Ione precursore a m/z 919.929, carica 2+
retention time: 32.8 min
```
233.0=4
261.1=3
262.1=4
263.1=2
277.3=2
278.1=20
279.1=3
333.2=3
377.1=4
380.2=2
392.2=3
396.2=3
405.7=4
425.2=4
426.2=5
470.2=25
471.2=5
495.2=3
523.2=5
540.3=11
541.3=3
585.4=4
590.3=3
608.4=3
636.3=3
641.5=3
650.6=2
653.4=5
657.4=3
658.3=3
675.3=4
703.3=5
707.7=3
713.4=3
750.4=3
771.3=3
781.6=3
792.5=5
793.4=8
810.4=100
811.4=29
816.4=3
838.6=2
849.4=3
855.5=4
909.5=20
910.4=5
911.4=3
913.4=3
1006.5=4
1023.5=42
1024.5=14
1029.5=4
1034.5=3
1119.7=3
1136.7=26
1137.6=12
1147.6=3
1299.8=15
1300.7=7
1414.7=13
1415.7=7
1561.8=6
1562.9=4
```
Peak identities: 333.2 -> y3 +SAR; 470.2 -> y4 +H; 585.4 -> y5 +D; 713.4 -> y6 +Q; 810.4 -> y7 +P; 405.7 -> y7++; 909.5 -> y8 +V; 1023.5 -> y9 +N; 1136.7 -> y10 +L; 1299.8 -> y11 +Y; 650.6 -> y11++; 1414.7 -> y12 +D; 1561.8 -> y13 +F; 781.6 -> y13++; 838.6 -> y14++ +N; 278.1 -> b2 +YN; 425.2 -> b3 +F; 540.3 -> b4 +D; 703.3 -> b5 +Y; 816.4 -> b6 +L; 1029.5 -> b8 +NV; 792.5 -> y7-H2O; 793.4 -> y7-NH3; 1006.5 -> y9-NH3; 261.1 -> b2-NH3; 523.2 -> b4-NH3; 913.4 -> b7-NH3; 675.3 -> a5; 471.2 -> y4 isotope; 541.3 -> b4 isotope; 811.4 -> y7 isotope; 910.4 -> y8 isotope; 1024.5 -> y9 isotope; 1137.6 -> y10 isotope; 1300.7 -> y11 isotope; 1415.7 -> y12 isotope; 1562.9 -> y13 isotope
Peptide call: YNFDYLNVPQDHSAR
Estimated confidence: 0.99
Could also be: none found
Modifications: none | Molecular formula: C82H115N23O26 | Monoisotopic mass: 1837.8384 Da | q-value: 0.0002

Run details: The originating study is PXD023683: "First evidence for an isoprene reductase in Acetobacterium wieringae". The proteins were cleaved with trypsin. Tandem mass spectra were obtained on Orbitrap Fusion Lumos by means of HCD fragmentation. Low-resolution MS/MS; allow 0.5 m/z on fragment masses.